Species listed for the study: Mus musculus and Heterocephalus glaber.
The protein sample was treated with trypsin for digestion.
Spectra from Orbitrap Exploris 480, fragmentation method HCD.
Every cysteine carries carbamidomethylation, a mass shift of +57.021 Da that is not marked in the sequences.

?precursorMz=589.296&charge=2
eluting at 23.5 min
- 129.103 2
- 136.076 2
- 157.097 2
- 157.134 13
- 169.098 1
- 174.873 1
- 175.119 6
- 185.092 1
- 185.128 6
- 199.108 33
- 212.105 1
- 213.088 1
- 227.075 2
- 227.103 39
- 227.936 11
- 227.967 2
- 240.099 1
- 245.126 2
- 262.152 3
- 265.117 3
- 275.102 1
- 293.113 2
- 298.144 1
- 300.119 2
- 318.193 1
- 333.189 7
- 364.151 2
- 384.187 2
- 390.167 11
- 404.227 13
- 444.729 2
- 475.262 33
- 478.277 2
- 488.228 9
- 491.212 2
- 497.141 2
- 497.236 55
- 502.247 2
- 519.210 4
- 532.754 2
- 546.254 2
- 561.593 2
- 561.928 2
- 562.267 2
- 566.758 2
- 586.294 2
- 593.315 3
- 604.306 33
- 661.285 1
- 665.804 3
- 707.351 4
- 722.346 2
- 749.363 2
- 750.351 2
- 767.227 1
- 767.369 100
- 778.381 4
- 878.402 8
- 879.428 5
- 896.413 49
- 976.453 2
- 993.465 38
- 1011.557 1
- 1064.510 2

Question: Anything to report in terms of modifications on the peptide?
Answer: The answer is no.

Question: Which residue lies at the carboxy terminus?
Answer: It is arginine (R).

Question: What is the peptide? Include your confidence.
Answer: LAPEYEAAASR
Match probability: 99%

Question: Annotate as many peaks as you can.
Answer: {"Y immonium": 136.08, "a2": 157.13, "int(AP)": 169.10, "y1": 175.12, "b2": 185.13, "int(PE-CO)": 199.11, "int(PE)": 227.10, "y2-NH3": 245.13, "y2": 262.15, "int(EY-CO)": 265.12, "int(EY-H2O)": 275.10, "int(EY)": 293.11, "y3": 333.19, "int(YEA)": 364.15, "y7²⁺": 384.19, "int(PEY)": 390.17, "y4": 404.23, "y5": 475.26, "y9-H2O²⁺": 488.23, "y9²⁺": 497.24, "int(PEYE)": 519.21, "y10²⁺": 532.75, "y6-H2O": 586.29, "y6": 604.31, "int(PEYEAA)": 661.29, "y7-H2O": 749.36, "y7": 767.37, "y8-H2O": 878.40, "y8": 896.41, "y9": 993.47, "y10": 1064.51}

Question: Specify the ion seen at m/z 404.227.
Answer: That's y4 at m/z 404.227, in other words the last 4 residues (AASR), charge 1+.